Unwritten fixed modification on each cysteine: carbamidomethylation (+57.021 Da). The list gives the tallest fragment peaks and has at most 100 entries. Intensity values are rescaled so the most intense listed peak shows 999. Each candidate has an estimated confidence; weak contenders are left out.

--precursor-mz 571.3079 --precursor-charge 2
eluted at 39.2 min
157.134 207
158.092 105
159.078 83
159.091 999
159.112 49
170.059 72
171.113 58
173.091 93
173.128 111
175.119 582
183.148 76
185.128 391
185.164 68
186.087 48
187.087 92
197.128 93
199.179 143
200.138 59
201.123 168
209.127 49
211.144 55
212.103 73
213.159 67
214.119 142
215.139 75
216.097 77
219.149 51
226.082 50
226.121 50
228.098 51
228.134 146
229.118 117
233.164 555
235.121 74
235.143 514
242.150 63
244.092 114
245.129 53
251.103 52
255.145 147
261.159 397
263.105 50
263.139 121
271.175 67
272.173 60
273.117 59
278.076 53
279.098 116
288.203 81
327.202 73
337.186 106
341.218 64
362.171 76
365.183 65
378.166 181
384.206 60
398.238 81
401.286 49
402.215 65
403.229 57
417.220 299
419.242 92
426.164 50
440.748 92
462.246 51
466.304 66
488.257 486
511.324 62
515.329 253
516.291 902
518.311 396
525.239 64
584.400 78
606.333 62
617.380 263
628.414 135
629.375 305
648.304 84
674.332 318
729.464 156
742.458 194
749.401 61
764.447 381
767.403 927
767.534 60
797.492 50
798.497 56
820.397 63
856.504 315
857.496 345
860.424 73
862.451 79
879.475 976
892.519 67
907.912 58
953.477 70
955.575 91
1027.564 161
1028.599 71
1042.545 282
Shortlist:
- VYDFVVMLR (firm)
Modified residues: none | Theoretical neutral mass: 1140.6002 Da | Share of listed intensity explained: 27% | Bonds covered: 8 of 8 | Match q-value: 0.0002 | Observed mass: 1140.601 Da
Fragment matches: 175.119: y1 +R, 288.203: y2 +L, 419.242: y3 +M, 518.311: y4 +V, 617.380: y5 +V, 764.447: y6 +F, 879.475: y7 +D, 1042.545: y8 +Y, 263.139: b2 +VY, 378.166: b3 +D, 525.239: b4 +F, 158.092: y1-NH3, 271.175: y2-NH3, 402.215: y3-NH3, 862.451: y7-NH3, 245.129: b2-H2O, 235.143: a2, 362.171: DFV internal, 426.164: YDF internal
Probably mixed in: LAVNLIPFPR/2 at m/z 570.35, with 185.128: b2, 272.173: y2, 398.238: b4, 511.324: b5, 516.291: y4, 629.375: y5, 742.458: y6, 856.504: y7, 955.575: y8

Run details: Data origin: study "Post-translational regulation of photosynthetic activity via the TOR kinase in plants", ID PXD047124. Source species: Nicotiana benthamiana. The sample: material: leaf; treatment: biotin labelling; time: 2 h; extract: streptavidin enrichment of biotinylated proteins. Proteins were digested with trypsin. For these measurements the instrument was Q Exactive and fragmentation was done by HCD.